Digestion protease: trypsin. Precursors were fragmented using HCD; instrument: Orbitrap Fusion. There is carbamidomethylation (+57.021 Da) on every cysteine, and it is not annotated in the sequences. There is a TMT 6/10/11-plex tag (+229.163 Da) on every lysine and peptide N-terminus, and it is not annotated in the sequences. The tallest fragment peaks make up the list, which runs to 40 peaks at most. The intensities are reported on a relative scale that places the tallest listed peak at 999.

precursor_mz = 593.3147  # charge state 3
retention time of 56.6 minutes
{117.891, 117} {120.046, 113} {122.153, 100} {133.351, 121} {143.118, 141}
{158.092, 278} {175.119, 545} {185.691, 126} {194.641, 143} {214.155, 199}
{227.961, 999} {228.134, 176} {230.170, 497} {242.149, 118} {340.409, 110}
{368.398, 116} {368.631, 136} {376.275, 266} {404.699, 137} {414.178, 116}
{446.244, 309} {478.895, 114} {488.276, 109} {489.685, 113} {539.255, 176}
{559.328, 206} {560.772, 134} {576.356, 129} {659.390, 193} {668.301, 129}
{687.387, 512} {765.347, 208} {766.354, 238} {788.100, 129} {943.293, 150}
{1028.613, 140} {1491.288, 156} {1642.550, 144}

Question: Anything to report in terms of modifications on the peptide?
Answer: None to report.

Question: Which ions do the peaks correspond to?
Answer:
  175.119 y1
  539.255 y5
  668.301 y6
  765.347 y7
  446.244 b2
  559.328 b3
  687.387 b4
  158.092 y1-NH3
  659.390 a4
  230.170 tag ion

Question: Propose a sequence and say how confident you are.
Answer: TDLQVQVPEGSYGR
Assignment confidence: 99%
Alternatives: -

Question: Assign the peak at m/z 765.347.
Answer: It is y7 at m/z 765.347: the last 7 residues (PEGSYGR), charge 1+.

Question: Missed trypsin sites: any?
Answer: None were missed.

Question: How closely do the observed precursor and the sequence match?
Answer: From the calculated m/z, 593.3142, an error of +0.8 ppm follows.

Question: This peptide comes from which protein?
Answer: Deoxyuridine 5'-triphosphate nucleotidohydrolase (dUTPase, Q9V3I1), residues 64 to 77.